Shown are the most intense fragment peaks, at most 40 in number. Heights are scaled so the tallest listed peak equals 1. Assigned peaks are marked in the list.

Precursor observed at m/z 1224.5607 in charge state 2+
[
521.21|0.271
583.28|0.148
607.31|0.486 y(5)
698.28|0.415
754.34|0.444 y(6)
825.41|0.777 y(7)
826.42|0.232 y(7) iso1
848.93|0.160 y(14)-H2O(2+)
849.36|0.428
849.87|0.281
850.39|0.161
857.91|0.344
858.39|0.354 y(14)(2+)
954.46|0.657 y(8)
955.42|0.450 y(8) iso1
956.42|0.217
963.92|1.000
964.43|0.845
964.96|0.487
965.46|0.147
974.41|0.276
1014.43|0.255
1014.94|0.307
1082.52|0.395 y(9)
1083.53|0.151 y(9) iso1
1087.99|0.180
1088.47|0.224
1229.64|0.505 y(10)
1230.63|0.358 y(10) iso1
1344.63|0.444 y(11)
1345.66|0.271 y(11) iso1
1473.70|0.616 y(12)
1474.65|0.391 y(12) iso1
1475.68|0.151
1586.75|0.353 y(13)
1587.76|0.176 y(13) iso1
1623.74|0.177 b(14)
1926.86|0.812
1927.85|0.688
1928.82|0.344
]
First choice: [+42.0106]-AGEFTADQIEDFKEAFGLFDR (near certain)
Modifications: acetylation on the N-terminus | Formula: C111H158N26O37 | Theoretical neutral mass: 2447.1281 Da | Explained intensity: 48% | Bonds covered: 10 of 20 | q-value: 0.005 | Measured neutral mass: 2447.107 Da

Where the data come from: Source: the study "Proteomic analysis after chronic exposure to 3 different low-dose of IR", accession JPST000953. Sample details: organism: Oryzias latipes; material: whole body. The enzyme used for digestion was trypsin. The fragment scans are low resolution (about ±0.5 m/z).